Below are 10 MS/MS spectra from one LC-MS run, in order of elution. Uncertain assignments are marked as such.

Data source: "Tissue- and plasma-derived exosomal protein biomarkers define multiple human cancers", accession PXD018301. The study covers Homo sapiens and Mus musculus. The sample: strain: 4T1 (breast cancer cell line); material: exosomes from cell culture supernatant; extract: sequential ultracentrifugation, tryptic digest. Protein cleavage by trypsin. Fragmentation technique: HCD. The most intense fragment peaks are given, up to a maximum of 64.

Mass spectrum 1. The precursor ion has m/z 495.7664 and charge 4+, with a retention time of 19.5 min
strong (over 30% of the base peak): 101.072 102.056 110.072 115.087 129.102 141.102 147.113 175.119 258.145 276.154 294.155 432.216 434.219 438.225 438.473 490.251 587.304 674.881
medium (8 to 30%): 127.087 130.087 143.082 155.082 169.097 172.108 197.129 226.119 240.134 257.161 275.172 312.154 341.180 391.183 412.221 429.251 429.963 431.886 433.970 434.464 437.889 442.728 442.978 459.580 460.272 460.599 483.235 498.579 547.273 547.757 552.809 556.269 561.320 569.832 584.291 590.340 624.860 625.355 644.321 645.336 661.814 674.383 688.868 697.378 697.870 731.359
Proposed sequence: [+57.0215]-KPQKPVKEEQSGPVDEK (prob. 35%); else KPQKPVK[+57.0215]EEQSGPVDEK (prob. 10%); else KPQK[+57.0215]PVKEEQSGPVDEK (prob. 10%); else KPQKPVKEE[+57.0215]QSGPVDEK (prob. 5%)
Neutral mass: 1979.036 Da
Annotation (first sequence):
129.102	y_1-H2O
587.304	y_5
258.145	y_2-H2O
276.154	y_2
147.113	y_1
101.072	Imm-Q
102.056	Imm-E
294.155	y_5++
490.251	y_4
625.355	b_10++
644.321	y_6
391.183	y_3
731.359	y_7
697.378	b_12++
130.087	y_1-NH3
561.320	b_9++
312.154	internal-PVD
688.868	b_12-NH3++
341.180	internal-SGPV
552.809	b_9-NH3++

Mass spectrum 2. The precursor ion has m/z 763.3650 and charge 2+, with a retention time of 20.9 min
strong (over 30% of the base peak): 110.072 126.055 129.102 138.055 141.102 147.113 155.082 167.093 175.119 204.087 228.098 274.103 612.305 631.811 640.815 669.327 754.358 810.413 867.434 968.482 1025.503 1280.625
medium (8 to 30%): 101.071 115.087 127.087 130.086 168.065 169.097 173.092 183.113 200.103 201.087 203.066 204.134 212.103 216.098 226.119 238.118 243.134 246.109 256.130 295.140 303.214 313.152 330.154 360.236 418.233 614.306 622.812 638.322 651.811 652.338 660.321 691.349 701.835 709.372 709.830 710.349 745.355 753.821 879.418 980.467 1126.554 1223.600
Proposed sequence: STGPGTGTGTAYD[+57.0215]RK (prob. 70%)
Neutral mass: 1524.715 Da
Annotation:
640.815	y_12++
129.102	y_1-H2O
1025.503	y_9
968.482	y_8
669.327	y_13++
228.098	b_3-H2O
1280.625	y_12
754.358	precursor-H2O++
631.811	y_12-H2O++
867.434	y_7
147.113	y_1
810.413	y_6
155.082	internal-GP
660.321	y_13-H2O++
127.087	internal-GP-CO
303.214	y_2
1126.554	y_10
130.086	y_1-NH3
313.152	internal-TGPG
691.349	y_5-H2O
212.103	internal-GPG
216.098	internal-GTG
173.092	internal-TA
238.118	internal-TGP-H2O
638.322	y_4
246.109	b_3
256.130	internal-TGP

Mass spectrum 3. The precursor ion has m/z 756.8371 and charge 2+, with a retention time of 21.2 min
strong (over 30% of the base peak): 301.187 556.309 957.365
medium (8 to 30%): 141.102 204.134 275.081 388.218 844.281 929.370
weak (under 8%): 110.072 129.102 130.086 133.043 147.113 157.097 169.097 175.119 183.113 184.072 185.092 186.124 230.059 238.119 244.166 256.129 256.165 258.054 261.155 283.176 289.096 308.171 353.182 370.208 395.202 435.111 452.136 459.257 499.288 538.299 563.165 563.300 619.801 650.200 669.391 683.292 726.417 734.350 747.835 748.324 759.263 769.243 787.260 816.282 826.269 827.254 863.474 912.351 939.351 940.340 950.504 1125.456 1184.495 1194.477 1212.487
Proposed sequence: not identified
Neutral mass: 1511.660 Da

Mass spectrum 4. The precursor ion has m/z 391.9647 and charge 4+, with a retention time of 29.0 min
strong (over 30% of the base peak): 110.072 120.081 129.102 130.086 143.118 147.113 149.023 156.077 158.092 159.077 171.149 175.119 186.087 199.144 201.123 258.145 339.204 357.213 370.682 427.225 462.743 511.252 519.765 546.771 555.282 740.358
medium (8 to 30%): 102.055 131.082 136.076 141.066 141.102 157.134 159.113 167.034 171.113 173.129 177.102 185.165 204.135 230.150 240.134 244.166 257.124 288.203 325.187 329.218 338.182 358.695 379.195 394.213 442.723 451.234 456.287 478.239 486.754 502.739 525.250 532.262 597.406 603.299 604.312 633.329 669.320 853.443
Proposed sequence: VVTGVANALAH[+57.0215]RYH (prob. 40%); else VVTGVANALAHRYH[+57.0215] (prob. 15%)
Neutral mass: 1563.830 Da
Annotation (first sequence):
171.149	a_2
110.072	Imm-H
143.118	internal-VA-CO
258.145	internal-VTG
357.213	b_4
462.743	y_7++
186.087	internal-AN
555.282	y_9++
519.765	y_8++
199.144	b_2
427.225	y_6++
158.092	internal-AN-CO
370.682	y_5++
740.358	y_5
156.077	y_1
511.252	y_8-NH3++
339.204	b_4-H2O
159.077	internal-TG
546.771	y_9-NH3++
201.123	internal-VT
173.129	internal-VT-CO
136.076	Imm-Y
633.329	y_11++
329.218	a_4
240.134	internal-VTG-H2O
141.066	internal-TG-H2O
669.320	y_4
131.082	internal-TG-CO
171.113	internal-VA
853.443	y_6
257.124	internal-ANA

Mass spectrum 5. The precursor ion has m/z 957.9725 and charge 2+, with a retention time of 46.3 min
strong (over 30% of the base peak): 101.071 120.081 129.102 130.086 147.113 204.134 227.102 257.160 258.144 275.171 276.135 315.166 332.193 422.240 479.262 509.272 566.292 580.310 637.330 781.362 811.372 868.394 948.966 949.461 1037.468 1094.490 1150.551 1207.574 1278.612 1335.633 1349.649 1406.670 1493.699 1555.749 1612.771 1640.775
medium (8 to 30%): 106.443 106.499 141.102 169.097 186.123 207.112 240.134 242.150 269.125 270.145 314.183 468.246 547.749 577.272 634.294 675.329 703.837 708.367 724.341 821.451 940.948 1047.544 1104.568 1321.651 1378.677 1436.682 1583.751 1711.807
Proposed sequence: RFGSE[+57.0215]FSPELQASFQK (prob. 25%); else [+57.0215]-RFGSEFSPELQASFQK (prob. 20%); else RFGSEFSPE[+57.0215]LQASFQK (prob. 10%)
Neutral mass: 1913.930 Da
Annotation (first sequence):
868.394	b_7
1094.490	b_9
120.081	Imm-F
949.461	precursor-NH3++
509.272	y_4
258.144	y_2-NH3
1207.574	b_10
1335.633	b_11
101.071	Imm-Q
580.310	y_5
422.240	y_3
129.102	y_1-H2O
275.171	y_2
147.113	y_1
130.086	y_1-NH3
257.160	y_2-H2O
1406.670	b_12
781.362	b_6
1493.699	b_13
948.966	precursor-H2O++
227.102	internal-PE
1612.771	a_14
1640.775	b_14
276.135	internal-FQ
634.294	b_5
1047.544	y_9
1378.677	a_12
468.246	internal-PELQ
703.837	b_12++
547.749	b_9++
708.367	y_6
242.150	internal-LQ
821.451	y_7

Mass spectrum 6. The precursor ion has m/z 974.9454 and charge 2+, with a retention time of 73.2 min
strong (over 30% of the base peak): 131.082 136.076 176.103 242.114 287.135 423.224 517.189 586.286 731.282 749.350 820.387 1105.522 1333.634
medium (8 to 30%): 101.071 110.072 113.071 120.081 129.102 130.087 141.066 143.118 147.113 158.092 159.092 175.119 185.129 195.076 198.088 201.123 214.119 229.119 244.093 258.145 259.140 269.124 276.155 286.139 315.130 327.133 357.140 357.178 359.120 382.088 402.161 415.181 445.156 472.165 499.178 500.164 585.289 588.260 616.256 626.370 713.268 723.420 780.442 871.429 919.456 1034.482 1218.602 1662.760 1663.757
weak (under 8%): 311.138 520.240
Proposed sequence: [+57.0215]-TQDDVDIADVAYYFEK (prob. 70%)
Neutral mass: 1947.876 Da
Annotation:
131.082	a_1
287.135	b_2
517.189	b_4
586.286	y_4
1105.522	y_9
423.224	y_3
136.076	Imm-Y
731.282	b_6
1333.634	y_11
749.350	y_5
820.387	y_6
402.161	b_3
129.102	y_1-H2O
120.081	Imm-F
147.113	y_1
919.456	y_7
1034.482	y_8
616.256	b_5
258.145	y_2-H2O
259.140	a_2
276.155	y_2
1218.602	y_10
1663.757	y_14 M+1
101.071	Imm-Q
269.124	b_2-H2O
1662.760	y_14
244.093	internal-QD
588.260	a_5
499.178	b_4-H2O
130.087	y_1-NH3
357.178	internal-ADVA
500.164	b_4-NH3
286.139	internal-ADV
229.119	internal-DI
359.120	internal-QDD
201.123	internal-DI-CO
445.156	internal-DDVD
713.268	b_6-H2O
415.181	internal-DIAD
185.129	internal-IA
327.133	internal-YY
311.138	internal-YF

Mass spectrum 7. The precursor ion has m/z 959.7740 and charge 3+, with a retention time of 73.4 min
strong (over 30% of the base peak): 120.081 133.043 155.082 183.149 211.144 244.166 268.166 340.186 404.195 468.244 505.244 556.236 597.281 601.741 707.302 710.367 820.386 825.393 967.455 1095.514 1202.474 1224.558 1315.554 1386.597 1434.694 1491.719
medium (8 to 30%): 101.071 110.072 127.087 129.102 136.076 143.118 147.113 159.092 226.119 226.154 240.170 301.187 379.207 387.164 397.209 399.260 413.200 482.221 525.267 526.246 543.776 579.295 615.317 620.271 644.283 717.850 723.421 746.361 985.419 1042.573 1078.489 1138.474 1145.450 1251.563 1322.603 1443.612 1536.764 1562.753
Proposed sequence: AIH[+57.0215]M[+15.9949]ALDC[+57.0215]C[+57.0215]GIAGPLEQFISDTC[+57.0215]PK (prob. 50%); else [+57.0215]-AIHM[+15.9949]ALDC[+57.0215]C[+57.0215]GIAGPLEQFISDTC[+57.0215]PK (prob. 15%)
Neutral mass: 2876.300 Da
Annotation (first sequence):
707.302	y_6
244.166	y_2
820.386	y_7
967.455	y_8
155.082	internal-GP
1202.474	b_10
183.149	internal-PL-CO
505.244	y_4
825.393	b_7
1095.514	y_9
1224.558	y_10
1491.719	y_13
710.367	b_6
268.166	internal-GPL
133.043	Imm-C(cam)
1434.694	y_12
340.186	internal-PLE
211.144	internal-PL
1386.597	b_12
1315.554	b_11
597.281	b_5
468.244	internal-PLEQ
601.741	b_10++
120.081	Imm-F
404.195	y_3
110.072	Imm-H
127.087	internal-GP-CO
717.850	y_12++
1562.753	y_14
397.209	internal-GPLE
620.271	y_5
1078.489	y_9-NH3
226.119	internal-AGP
129.102	y_1-H2O
1443.612	b_13
379.207	b_3
1145.450	b_9
526.246	b_4
147.113	y_1
985.419	b_8
413.200	b_7++
226.154	y_2-H2O
615.317	internal-PLEQF
101.071	Imm-Q
1322.603	b_12-CH4SO
1138.474	b_10-CH4SO
1251.563	b_11-CH4SO
746.361	y_13++

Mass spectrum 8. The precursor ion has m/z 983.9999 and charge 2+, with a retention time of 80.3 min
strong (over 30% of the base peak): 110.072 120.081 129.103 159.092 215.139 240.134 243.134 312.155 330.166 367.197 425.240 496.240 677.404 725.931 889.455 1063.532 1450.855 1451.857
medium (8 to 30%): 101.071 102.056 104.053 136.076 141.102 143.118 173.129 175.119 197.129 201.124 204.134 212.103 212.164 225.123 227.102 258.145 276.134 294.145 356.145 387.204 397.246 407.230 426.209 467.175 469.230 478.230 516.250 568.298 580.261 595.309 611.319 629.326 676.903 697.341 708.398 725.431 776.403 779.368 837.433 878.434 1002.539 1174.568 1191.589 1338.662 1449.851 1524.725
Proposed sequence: unidentified
Neutral mass: 1965.985 Da

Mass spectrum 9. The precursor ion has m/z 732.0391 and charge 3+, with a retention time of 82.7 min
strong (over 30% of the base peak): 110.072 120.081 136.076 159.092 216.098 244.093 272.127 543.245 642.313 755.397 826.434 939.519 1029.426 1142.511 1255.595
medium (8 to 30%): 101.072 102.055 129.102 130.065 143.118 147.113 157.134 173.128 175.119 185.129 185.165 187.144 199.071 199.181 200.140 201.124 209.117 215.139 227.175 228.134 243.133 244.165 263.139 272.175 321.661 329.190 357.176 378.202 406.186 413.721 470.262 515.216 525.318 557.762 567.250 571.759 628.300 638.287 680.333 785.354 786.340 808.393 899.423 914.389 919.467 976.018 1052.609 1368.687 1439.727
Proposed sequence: GE[+57.0215]LSGHFEDLLLAIVHC[+57.0215]AR (prob. 50%); else [+57.0215]-GELSGHFEDLLLAIVHC[+57.0215]AR (prob. 15%)
Neutral mass: 2193.095 Da
Annotation (first sequence):
826.434	y_7
543.245	y_4
642.313	y_5
1142.511	b_10
755.397	y_6
244.093	b_2
939.519	y_8
1029.426	b_9
120.081	Imm-F
1255.595	b_11
216.098	a_2
110.072	Imm-H
272.127	y_4++
406.186	y_3
175.119	y_1
321.661	y_5++
515.216	b_9++
571.759	b_10++
199.181	internal-LL-CO
413.721	y_7++
102.055	Imm-E
185.129	internal-LA
157.134	internal-LA-CO
227.175	internal-LL
378.202	y_6++
628.300	b_11++
1052.609	y_9
201.124	internal-LS
470.262	y_8++
173.128	internal-LS-CO
638.287	b_6
1439.727	b_13
919.467	y_16++
357.176	b_3
976.018	y_17++
1368.687	b_12
785.354	b_7

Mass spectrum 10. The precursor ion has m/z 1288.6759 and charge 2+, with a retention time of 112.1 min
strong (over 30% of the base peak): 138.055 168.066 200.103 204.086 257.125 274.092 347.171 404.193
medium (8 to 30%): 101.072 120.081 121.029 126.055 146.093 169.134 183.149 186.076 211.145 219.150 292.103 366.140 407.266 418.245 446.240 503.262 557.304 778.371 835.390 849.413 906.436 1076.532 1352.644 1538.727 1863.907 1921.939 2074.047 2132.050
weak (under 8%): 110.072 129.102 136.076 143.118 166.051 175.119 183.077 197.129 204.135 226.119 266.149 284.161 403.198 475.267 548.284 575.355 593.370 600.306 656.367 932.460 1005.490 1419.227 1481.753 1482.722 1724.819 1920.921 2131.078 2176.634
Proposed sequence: none found
Neutral mass: 2575.337 Da